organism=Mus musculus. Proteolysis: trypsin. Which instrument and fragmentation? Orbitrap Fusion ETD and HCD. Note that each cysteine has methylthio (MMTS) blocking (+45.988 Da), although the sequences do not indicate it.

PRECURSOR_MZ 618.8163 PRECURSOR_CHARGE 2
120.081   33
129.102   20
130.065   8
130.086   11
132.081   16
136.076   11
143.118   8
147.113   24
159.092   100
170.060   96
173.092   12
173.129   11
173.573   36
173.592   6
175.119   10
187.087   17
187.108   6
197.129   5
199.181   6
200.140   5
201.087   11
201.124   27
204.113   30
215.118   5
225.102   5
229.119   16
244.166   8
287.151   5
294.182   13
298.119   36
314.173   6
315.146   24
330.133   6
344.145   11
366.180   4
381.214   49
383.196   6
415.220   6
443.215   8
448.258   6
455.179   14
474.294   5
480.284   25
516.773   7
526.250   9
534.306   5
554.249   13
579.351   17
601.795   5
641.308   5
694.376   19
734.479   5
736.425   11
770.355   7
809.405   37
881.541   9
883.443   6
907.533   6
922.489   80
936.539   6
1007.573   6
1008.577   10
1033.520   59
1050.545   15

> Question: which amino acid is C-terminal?
Lysine, i.e. K.

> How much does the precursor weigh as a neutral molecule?
Using (m/z − 1.00728) × 2, the mass is 1235.618 Da.

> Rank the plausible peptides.
WQLDDVVSFK
Conf.: firm, 99%

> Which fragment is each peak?
120.081	immonium F
129.102	y1-H2O
130.086	y1-NH3
147.113	y1
159.092	immonium W
187.108	int(VS)
201.124	int(LD-CO)
229.119	int(LD)
287.151	a2
294.182	y2
298.119	b2-NH3
314.173	int(DVV)
315.146	b2
330.133	int(DDV)
344.145	int(LDD)
381.214	y3
443.215	int(LDDV)
480.284	y4
516.773	y9-H2O 2+
579.351	y5
694.376	y6
809.405	y7
922.489	y8
1033.520	y9-NH3
1050.545	y9

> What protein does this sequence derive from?
Galactose-3-O-sulfotransferase 2 (Gal3st2, Q6XQH0), residues 240 to 249 (not unique: other genes encoding it, 3).

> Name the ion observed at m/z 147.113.
Ion y1 is the peak at m/z 147.113: the last residue (K), charge 1+.